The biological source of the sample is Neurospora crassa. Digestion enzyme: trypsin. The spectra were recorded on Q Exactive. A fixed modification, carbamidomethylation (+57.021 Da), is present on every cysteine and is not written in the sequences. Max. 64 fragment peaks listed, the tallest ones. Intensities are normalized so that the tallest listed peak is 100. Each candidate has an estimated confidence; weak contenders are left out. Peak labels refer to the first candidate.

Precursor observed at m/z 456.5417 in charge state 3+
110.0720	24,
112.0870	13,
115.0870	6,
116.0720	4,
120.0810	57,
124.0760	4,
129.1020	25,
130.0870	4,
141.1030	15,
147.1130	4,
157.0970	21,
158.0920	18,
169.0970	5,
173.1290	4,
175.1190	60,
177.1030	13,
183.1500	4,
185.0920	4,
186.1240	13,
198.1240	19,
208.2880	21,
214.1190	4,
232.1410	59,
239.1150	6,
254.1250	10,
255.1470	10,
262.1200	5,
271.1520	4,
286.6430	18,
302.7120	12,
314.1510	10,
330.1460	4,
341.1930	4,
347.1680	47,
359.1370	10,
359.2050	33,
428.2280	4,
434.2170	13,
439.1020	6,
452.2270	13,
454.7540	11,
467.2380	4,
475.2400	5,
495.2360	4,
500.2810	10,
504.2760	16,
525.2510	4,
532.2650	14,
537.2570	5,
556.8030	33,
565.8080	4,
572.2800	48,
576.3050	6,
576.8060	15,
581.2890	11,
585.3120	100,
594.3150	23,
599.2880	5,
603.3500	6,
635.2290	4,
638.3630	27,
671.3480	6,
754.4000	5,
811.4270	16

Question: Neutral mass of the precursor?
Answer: It is 1366.603 Da, since (m/z − 1.00728) × 3 gives that value.

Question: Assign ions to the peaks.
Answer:
175.1190	y1 +R
232.1410	y2 +G
347.1680	y3 +D
214.1190	b2 +NV
452.2270	b4 +HT
158.0920	y1-NH3
428.2280	y4-H2O
572.2800	y6-H3PO4
286.6430	y6-H3PO4 2+
671.3480	y7-H3PO4
434.2170	b4-H2O
581.2890	b5-H2O
186.1240	a2
129.1020	int(VG-CO)
157.0970	int(VG)
239.1150	int(HT)
110.0720	imm. H
112.0870	imm. R-NH3
120.0810	imm. F

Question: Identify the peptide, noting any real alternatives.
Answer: NVHTFVGS[Phospho]VDGR 99%

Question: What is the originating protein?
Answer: Uncharacterized protein (NCU09017, Q7S0R6), residues 634 to 645.

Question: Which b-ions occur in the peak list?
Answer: b2 and b4.

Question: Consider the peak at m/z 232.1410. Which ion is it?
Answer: The signal at m/z 232.1410 corresponds to y2, namely the last 2 residues (GR), charge 1+.

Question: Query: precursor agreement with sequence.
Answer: The theoretical value, m/z 456.5416, yields a relative error of +0.1 ppm.